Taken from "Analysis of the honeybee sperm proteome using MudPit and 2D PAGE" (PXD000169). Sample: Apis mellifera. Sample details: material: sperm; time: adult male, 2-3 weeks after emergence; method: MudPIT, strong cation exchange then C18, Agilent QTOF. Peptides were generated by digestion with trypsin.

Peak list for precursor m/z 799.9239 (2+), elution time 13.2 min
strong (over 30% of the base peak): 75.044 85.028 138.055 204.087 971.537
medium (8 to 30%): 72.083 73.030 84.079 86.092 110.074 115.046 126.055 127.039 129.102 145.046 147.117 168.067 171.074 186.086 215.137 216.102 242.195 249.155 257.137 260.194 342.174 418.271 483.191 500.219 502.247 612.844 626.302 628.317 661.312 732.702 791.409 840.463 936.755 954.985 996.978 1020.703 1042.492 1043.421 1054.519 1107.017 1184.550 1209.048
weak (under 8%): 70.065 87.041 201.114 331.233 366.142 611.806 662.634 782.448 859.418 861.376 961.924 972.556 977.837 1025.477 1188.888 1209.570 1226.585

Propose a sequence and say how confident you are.
NTFHKPDLVESAIK 0.99

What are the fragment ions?
971.537,y9
84.079,immonium K-NH3
72.083,immonium V
147.117,y1
129.102,y1-H2O
110.074,immonium H
500.219,b4
418.271,y4
628.317,b5
483.191,b4-NH3
626.302,b11-NH3²⁺
661.312,b12-H2O²⁺
260.194,y2
791.409,parent-NH3²⁺
216.102,b2
972.556,y9+i
331.233,y3
70.065,immonium P

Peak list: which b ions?
b2, b4 and b5.

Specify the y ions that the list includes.
y1, y2, y3, y4 and y9.

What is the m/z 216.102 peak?
The peak at m/z 216.102 comes from b2, that is, the first 2 residues (NT), charge 1+.

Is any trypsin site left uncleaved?
None present.